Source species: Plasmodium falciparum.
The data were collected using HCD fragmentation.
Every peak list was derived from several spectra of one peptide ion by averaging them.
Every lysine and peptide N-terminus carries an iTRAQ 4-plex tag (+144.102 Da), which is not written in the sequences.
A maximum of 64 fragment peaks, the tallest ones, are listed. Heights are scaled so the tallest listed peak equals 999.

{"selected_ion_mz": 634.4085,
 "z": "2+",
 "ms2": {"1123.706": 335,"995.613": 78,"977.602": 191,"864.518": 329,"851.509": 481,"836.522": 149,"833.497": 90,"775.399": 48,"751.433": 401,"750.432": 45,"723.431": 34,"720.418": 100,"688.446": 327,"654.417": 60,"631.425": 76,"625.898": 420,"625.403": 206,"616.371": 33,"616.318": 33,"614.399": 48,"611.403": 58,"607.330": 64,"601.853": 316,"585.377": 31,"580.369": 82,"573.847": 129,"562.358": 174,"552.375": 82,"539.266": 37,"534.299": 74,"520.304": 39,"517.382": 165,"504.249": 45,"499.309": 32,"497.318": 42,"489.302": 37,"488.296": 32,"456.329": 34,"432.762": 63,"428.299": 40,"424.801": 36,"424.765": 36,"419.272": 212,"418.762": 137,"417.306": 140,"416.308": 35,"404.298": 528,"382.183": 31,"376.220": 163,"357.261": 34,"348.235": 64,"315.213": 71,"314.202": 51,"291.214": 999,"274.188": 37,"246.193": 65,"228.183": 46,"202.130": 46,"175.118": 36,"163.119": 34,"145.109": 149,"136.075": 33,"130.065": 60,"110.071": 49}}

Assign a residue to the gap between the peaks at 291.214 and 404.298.
Measured gap 113.084 versus residue mass 113.084: a match to leucine or isoleucine (L/I).

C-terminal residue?
Lysine, i.e. K.

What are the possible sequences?
* KYGNILK, 99%

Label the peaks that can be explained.
136.075 [Imm-Y], 145.109 [cleaved tag], 274.188 [y1-NH3], 291.214 [y1], 376.220 [b4²⁺], 404.298 [y2], 417.306 [b1], 432.762 [b5²⁺], 489.302 [b6²⁺], 517.382 [y3], 552.375 [a2], 562.358 [b2-H2O], 580.369 [b2], 614.399 [y4-NH3], 625.403 [p-H2O²⁺], 625.898 [p-NH3²⁺], 631.425 [y4], 688.446 [y5], 723.431 [a4], 751.433 [b4], 836.522 [a5], 851.509 [y6], 864.518 [b5], 977.602 [b6]

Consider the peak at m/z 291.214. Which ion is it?
That peak, m/z 291.214, is y1: the last residue (K), charge 1+.